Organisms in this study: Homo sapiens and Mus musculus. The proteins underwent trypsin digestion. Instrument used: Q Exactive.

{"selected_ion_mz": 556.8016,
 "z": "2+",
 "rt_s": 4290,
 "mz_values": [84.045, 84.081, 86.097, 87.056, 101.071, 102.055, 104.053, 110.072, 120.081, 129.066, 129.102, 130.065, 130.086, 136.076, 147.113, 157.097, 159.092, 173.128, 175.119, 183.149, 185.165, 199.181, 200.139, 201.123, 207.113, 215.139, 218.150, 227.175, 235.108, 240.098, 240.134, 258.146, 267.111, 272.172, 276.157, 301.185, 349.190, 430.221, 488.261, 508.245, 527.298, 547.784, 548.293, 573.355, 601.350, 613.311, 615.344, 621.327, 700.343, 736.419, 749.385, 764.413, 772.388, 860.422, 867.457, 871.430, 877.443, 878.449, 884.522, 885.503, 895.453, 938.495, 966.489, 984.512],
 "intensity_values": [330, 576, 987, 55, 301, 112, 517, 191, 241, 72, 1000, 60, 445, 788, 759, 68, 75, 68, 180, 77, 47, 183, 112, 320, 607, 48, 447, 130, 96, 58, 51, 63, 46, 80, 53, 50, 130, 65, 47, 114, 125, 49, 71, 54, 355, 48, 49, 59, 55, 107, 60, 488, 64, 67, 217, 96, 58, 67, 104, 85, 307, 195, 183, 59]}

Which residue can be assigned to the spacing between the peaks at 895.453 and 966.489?
The step is 71.036; alanine (A) has residue mass 71.037 and matches it.

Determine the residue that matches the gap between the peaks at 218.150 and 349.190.
The residue matching the gap of 131.040 is methionine (M), residue mass 131.040.

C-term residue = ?
It is lysine (K).

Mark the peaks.
84.081 (immonium K-NH3); 86.097 (immonium L/I); 104.053 (immonium M); 129.102 (y1-H2O); 130.086 (y1-NH3); 136.076 (immonium Y); 147.113 (y1); 200.139 (y2-H2O); 201.123 (y2-NH3); 218.150 (y2); 349.190 (y3); 488.261 (b4); 548.293 (precursor-NH3^2); 573.355 (a5); 601.350 (b5); 736.419 (a6); 764.413 (b6); 867.457 (a7); 877.443 (b7-H2O); 895.453 (b7); 938.495 (a8); 966.489 (b8)

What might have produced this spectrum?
{"RISMLYMAK": "99%"}

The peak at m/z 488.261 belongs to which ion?
That's b4 at m/z 488.261, in other words the first 4 residues (RISM), charge 1+.

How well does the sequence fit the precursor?
Computed m/z 556.8014, giving +0.4 ppm error.